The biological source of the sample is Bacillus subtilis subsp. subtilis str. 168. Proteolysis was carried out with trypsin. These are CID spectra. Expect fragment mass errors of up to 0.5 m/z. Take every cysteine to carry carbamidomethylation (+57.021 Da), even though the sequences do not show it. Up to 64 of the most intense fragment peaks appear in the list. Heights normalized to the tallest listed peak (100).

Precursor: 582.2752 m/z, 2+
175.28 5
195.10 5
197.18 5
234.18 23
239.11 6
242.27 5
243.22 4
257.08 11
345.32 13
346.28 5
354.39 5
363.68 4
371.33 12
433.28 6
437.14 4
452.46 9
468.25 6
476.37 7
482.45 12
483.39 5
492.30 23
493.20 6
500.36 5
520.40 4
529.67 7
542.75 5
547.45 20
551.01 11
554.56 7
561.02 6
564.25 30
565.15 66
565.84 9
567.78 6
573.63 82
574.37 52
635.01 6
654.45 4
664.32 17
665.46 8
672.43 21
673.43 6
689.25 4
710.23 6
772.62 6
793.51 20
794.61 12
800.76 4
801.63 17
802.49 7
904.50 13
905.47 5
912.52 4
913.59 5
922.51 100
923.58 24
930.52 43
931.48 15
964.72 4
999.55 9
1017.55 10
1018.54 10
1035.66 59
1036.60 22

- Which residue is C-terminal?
  That is lysine (K).

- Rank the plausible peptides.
  KIEEGDEESK - near certain

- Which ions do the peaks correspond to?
  922.51 y8, 573.63 prec-H2O^2, 1035.66 y9, 930.52 b8, 923.58 y8 iso1, 234.18 y2, 492.30 y4, 1036.60 y9 iso1, 672.43 b6, 793.51 y7, 664.32 y6, 801.63 b7, 931.48 b8 iso1, 345.32 y3-H2O, 904.50 y8-H2O, 482.45 b4-H2O, 371.33 b3, 794.61 y7 iso1, 1018.54 y9-NH3, 1017.55 b9, 999.55 b9-H2O, 665.46 y6 iso1, 802.49 b7 iso1, 673.43 b6 iso1, 493.20 y4 iso1, 500.36 b4, 354.39 b3-NH3, 913.59 b8-NH3, 242.27 b2, 912.52 b8-H2O, 654.45 b6-H2O

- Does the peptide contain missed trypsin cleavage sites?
  n = 1; after K1.

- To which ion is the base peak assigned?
  At m/z 922.51 the ion is y8, which denotes the last 8 residues (EEGDEESK), charge 1+.

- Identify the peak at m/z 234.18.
  At m/z 234.18 the ion is y2, which denotes the last 2 residues (SK), charge 1+.

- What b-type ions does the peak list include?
  b2, b3, b4, b6, b7, b8 and b9.